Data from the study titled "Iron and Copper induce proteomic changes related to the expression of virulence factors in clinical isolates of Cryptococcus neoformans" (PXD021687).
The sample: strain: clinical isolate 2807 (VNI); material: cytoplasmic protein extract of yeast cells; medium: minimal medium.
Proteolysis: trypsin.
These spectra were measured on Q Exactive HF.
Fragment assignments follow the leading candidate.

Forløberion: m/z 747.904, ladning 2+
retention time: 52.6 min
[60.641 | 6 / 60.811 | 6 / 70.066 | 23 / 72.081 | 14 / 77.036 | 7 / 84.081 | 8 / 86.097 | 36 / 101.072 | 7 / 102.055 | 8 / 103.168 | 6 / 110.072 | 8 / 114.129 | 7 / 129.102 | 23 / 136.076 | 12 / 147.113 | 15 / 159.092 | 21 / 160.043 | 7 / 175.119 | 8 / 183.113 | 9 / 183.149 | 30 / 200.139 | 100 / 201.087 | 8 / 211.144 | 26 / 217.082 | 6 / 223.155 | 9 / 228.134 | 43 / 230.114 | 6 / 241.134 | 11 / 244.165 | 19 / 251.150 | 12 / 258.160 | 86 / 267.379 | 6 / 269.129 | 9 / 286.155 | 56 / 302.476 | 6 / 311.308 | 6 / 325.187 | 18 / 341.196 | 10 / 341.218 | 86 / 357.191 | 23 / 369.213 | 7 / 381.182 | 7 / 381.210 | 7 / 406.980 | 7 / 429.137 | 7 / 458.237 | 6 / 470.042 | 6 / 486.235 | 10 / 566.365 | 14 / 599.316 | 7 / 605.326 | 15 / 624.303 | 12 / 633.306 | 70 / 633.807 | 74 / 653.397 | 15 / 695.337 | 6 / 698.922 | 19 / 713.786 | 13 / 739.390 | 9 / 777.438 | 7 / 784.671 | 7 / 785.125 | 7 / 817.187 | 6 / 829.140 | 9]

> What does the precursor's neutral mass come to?
A neutral mass of 1493.793 Da follows from (m/z − 1.00728) × 2.

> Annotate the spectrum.
mz,ion
147.113,y1 +K
244.165,y2 +P
341.218,y3 +P
566.365,y5 +PK
653.397,y6 +S
605.326,y11++
286.155,b2 +WV
357.191,b3 +A
486.235,b4 +E
599.316,b5 +I
129.102,y1-H2O
258.160,a2
458.237,a4
739.390,p-NH3++
70.066,imm. P
72.081,imm. V
84.081,imm. K-NH3
86.097,imm. L/I
101.072,imm. Q
102.055,imm. E
159.092,imm. W

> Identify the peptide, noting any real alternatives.
WVAEIQDSPKPPK [99%]

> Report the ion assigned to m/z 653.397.
m/z: 653.397 | Ion: y6 | Description: the last 6 residues (SPKPPK), charge 1+

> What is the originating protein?
6-phosphogluconolactonase (CNAG_02133, J9VQJ2), residues 192 to 204.

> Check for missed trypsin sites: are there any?
No missed cleavages.

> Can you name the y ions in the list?
y1, y2, y3, y5, y6 and y11.